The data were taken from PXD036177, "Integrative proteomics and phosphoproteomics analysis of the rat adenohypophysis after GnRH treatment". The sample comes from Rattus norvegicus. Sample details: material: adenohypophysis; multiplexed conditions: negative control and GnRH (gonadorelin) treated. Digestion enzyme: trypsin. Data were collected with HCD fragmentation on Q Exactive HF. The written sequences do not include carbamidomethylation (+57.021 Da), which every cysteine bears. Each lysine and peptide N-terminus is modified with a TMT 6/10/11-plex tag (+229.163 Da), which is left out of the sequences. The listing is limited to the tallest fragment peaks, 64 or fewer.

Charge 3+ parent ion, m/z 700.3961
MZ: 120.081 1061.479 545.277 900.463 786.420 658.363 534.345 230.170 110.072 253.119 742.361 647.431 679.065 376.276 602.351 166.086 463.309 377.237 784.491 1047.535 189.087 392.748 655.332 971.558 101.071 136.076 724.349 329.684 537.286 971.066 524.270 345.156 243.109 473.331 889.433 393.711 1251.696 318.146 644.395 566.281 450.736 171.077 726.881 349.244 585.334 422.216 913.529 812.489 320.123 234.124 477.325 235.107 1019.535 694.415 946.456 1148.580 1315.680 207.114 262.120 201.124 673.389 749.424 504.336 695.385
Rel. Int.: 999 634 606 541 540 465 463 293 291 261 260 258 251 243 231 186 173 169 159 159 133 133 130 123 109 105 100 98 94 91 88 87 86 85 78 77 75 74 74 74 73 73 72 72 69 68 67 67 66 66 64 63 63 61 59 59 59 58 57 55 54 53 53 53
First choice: FPQPLNM(ox)LEHLASK (0.99)
Monoisotopic mass: 2098.1651 Da | Precursor error: +0.7 ppm | Share of listed intensity explained: 39% | Observed mass: 2098.166 Da | Order not shown by the fragments: P2-Q3, P4-L5, N6-L8
Fragment annotation: {"y1": 376.28, "y2": 463.31, "y3": 534.35, "y4": 647.43, "y5": 784.49, "y5++": 392.75, "y6": 913.53, "y11++": 749.42, "b1": 377.24, "b3": 602.35, "b5": 812.49, "b10++": 726.88, "b9-CH4SO": 1251.70, "a1": 349.24, "parent-CH4SO+++": 679.07, "Q immonium": 101.07, "H immonium": 110.07, "F immonium": 120.08, "whole tag": 230.17}